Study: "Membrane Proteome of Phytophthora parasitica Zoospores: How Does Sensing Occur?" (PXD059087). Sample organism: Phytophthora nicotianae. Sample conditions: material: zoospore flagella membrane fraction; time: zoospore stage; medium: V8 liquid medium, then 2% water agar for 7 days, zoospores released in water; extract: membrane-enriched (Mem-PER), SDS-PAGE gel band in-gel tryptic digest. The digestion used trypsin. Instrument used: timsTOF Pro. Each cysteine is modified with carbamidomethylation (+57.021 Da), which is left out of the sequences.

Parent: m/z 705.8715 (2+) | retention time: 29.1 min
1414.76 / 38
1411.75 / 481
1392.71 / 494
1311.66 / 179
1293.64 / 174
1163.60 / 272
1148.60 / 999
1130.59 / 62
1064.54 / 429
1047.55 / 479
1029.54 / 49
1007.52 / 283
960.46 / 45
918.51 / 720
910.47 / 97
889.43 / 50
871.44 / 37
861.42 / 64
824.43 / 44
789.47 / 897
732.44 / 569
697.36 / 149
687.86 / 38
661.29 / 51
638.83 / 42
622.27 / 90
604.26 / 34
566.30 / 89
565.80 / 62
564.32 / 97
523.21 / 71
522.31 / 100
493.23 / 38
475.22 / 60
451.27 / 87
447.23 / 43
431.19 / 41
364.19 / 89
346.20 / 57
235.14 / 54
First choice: VYTEEGPLALYR
Assignment confidence: almost certain
Mods: none; Elemental formula: C65H99N15O20; Precursor error: +6.6 ppm; Matched intensity: 65%; Bond coverage: 8 of 11; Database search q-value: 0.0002; Residues the ladder does not order: P7-L8, L10-R12
Peak annotations: 1148.60: y10, 789.47: y7, 918.51: y8, 732.44: y6, 1047.55: y9, 1311.66: y11, 1293.64: y11-H2O, 697.36: p-NH3++, 522.31: y4, 622.27: b5, 364.19: b3, 451.27: y3, 523.21: internal YTEE, 565.80: y10-H2O++, 1130.59: y10-H2O, 475.22: b4-H2O, 235.14: a2, 889.43: b8, 1029.54: y9-H2O, 960.46: b9, 493.23: b4, 604.26: b5-H2O